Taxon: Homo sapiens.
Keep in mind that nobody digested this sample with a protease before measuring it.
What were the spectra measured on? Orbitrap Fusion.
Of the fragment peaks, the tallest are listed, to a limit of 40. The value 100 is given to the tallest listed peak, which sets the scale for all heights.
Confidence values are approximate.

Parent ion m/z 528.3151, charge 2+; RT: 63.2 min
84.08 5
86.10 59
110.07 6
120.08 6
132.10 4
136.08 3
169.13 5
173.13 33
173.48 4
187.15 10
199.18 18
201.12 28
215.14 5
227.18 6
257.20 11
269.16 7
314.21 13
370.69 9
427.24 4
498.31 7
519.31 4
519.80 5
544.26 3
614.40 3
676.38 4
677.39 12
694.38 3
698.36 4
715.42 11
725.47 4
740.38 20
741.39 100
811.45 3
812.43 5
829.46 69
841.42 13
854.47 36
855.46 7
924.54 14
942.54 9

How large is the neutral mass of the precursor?
1054.616 Da, obtained as 2 × (m/z − 1.00728).

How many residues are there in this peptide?
It contains 9 residues.

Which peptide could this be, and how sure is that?
LLNGQRLEL
Assignment confidence: confident, 99%

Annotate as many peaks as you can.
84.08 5 ?
86.10 59 imm. L/I
110.07 6 ?
120.08 6 ?
132.10 4 y1
136.08 3 ?
169.13 5 ?
173.13 33 ?
173.48 4 ?
187.15 10 ?
199.18 18 a2
201.12 28 ?
215.14 5 ?
227.18 6 b2
257.20 11 ?
269.16 7 ?
314.21 13 ?
370.69 9 ?
427.24 4 ?
498.31 7 ?
519.31 4 parent-H2O++
519.80 5 parent-NH3++
544.26 3 ?
614.40 3 ?
676.38 4 ?
677.39 12 ?
694.38 3 ?
698.36 4 ?
715.42 11 y6
725.47 4 ?
740.38 20 ?
741.39 100 ?
811.45 3 y7-H2O
812.43 5 y7-NH3
829.46 69 y7
841.42 13 ?
854.47 36 ?
855.46 7 ?
924.54 14 b8
942.54 9 y8

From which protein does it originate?
Tyrosine-protein phosphatase non-receptor type 13 (PTPN13, Q12923), residues 578 to 586.

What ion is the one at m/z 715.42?
m/z 715.42: y6, the last 6 residues (GQRLEL), charge 1+.

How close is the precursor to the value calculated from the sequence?
theoretical_mz=528.3140; error=+2.0 ppm.

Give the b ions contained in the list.
b2 and b8.